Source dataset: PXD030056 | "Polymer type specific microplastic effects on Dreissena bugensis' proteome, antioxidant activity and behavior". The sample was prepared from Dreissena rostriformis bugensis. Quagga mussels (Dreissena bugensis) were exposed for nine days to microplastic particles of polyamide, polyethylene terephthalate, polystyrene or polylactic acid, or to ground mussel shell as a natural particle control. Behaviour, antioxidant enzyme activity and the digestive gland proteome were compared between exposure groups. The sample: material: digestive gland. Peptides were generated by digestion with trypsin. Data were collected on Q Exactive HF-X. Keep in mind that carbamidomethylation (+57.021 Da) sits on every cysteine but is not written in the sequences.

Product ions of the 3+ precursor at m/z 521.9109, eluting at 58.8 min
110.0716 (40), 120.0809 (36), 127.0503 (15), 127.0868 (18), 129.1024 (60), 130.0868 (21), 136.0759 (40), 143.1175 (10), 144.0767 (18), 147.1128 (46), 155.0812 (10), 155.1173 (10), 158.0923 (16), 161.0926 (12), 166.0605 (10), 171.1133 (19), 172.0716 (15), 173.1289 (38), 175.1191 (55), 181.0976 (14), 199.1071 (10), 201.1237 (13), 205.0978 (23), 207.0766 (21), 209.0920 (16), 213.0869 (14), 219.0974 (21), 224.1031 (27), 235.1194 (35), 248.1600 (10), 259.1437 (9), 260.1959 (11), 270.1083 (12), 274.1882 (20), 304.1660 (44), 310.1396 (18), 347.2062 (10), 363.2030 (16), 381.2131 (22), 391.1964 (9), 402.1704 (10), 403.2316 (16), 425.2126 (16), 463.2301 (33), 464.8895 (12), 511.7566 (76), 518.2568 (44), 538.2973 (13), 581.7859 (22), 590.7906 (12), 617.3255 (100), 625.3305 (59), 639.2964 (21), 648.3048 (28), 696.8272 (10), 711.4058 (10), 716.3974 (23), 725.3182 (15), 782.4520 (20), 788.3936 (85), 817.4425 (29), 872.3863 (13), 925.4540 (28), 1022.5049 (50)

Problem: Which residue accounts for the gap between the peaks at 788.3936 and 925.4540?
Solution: The separation is 137.0604, consistent with histidine (H) at residue mass 137.0589.

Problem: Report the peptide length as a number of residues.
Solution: It has 14 residues.

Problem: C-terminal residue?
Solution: That is arginine (R).

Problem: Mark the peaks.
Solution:
ion	m/z
y1 +R	175.1191
y3 +YS	425.2126
y4 +L	538.2973
y5 +S	625.3305
y6 +Y	788.3936
y7 +H	925.4540
y7²⁺	463.2301
y8 +P	1022.5049
y8²⁺	511.7566
y10²⁺ +GT	590.7906
y11²⁺ +D	648.3048
y12²⁺ +P	696.8272
y12³⁺	464.8895
b2 +NG	172.0716
y1-NH3	158.0923
y5-H2O²⁺	304.1660
y10-H2O²⁺	581.7859
y11-H2O²⁺	639.2964
a2	144.0767
int(GP-CO)	127.0868
int(GP)	155.0812
int(TP-CO)	171.1133
int(SL-CO)	173.1289
int(TP-H2O)	181.0976
int(TP)	199.1071
int(SL)	201.1237
int(PD)	213.0869
int(PH)	235.1194
int(GPD)	270.1083
Imm-H	110.0716
Imm-Y	136.0759

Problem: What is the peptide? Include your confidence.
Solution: NGPDGTPHYSLYSR (prob. 99%)